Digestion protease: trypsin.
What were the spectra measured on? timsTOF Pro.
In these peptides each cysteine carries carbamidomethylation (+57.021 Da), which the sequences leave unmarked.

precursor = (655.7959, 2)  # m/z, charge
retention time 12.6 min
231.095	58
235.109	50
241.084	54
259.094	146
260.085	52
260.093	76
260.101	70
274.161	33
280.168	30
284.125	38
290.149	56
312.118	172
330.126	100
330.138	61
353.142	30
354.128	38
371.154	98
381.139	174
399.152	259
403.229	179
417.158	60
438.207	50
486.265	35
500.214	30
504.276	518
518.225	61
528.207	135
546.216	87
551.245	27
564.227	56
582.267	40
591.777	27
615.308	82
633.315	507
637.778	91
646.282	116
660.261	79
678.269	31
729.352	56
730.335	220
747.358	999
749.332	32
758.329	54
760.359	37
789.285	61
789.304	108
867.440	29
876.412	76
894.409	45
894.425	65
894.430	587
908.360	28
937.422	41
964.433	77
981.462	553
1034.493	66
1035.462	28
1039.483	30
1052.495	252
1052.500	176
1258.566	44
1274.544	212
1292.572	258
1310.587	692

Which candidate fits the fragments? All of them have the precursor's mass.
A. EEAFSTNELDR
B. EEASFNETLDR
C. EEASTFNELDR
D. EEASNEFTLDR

EEASFNETLDR, listed as B. Matched b and y ion counts: 9 for A, 14 for B, 9 for C and 10 for D.

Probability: 0.99
What each peak is: 290.149 y2, 403.229 y3, 504.276 y4, 633.315 y5, 747.358 y6, 894.430 y7, 981.462 y8, 1052.500 y9, 259.094 b2, 330.126 b3, 417.158 b4, 564.227 b5, 678.269 b6, 908.360 b8, 486.265 y4-H2O, 615.308 y5-H2O, 729.352 y6-H2O, 730.335 y6-NH3, 876.412 y7-H2O, 964.433 y8-NH3, 1034.493 y9-H2O, 1035.462 y9-NH3, 582.267 y10-H2O²⁺, 241.084 b2-H2O, 312.118 b3-H2O, 399.152 b4-H2O, 546.216 b5-H2O, 660.261 b6-H2O, 789.304 b7-H2O, 231.095 a2, 1310.587 parent, 235.109 internal SF